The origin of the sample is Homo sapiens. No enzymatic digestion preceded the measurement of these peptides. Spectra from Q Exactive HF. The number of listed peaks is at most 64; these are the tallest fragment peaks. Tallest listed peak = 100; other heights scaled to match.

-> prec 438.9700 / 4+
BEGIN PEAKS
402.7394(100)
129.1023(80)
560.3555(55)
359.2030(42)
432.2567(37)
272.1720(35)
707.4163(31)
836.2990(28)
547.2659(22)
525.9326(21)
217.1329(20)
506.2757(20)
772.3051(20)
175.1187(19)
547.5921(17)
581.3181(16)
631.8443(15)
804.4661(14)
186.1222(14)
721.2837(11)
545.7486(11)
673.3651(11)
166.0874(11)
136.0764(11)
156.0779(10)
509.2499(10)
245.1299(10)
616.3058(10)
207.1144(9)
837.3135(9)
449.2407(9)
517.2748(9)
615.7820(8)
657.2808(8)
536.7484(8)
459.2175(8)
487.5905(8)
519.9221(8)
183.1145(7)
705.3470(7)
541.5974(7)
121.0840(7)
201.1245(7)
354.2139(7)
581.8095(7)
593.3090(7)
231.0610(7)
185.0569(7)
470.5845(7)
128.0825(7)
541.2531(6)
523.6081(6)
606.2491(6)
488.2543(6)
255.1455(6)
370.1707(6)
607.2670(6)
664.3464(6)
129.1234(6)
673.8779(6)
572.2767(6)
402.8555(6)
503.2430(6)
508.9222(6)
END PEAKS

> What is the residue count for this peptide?
A total of 15 residues.

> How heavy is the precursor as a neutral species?
1751.851 Da, the result of (m/z minus 1.00728) times 4.

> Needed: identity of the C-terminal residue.
Serine (S)

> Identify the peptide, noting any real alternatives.
- LDDM[Oxidation]TKNDPFKARVS (confidence 0.99)

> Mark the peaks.
432.2567 (y4+); 560.3555 (y5+); 707.4163 (y6+); 354.2139 (y6++); 804.4661 (y7+); 402.7394 (y7++); 517.2748 (y9++); 581.3181 (y10++); 631.8443 (y11++); 470.5845 (y12+++); 508.9222 (y13+++); 547.2659 (y14+++); 201.1245 (a2+); 459.2175 (int. TKND); 488.2543 (int. DPFK)

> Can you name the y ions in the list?
y4, y5, y6, y7, y9, y10, y11, y12, y13 and y14.